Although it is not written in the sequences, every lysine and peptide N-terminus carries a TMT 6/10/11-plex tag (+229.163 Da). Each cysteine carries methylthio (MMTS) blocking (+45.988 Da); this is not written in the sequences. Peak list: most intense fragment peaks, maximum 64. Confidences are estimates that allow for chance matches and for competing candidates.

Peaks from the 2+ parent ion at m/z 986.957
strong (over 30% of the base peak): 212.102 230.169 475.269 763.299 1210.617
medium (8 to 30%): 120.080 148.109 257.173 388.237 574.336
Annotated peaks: 763.299: y6 | 388.237: b2 +AS | 475.269: b3 +S | 574.336: b4 +V | 1210.617: b10 | 212.102: int PN | 120.080: imm F | 230.169: whole tag
Peptide call: ASSVTTFTGEPNMCPR (90%)
Modified residues: only the fixed ones
Formula: C79[13C]4H134N21[15N]O27S3
Calculated mass: 1971.9055 Da
Backbone bonds with an ion: 4 of 15
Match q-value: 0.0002
Neutral mass: 1971.899 Da
Order not shown by the fragments: A1-S2, T5-E10, P11-R16

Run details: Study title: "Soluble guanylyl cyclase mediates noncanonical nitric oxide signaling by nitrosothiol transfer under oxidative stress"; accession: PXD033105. The study's record names Mus musculus and Rattus norvegicus. Digestion was done with trypsin. Measurements were performed with Q Exactive HF as the instrument.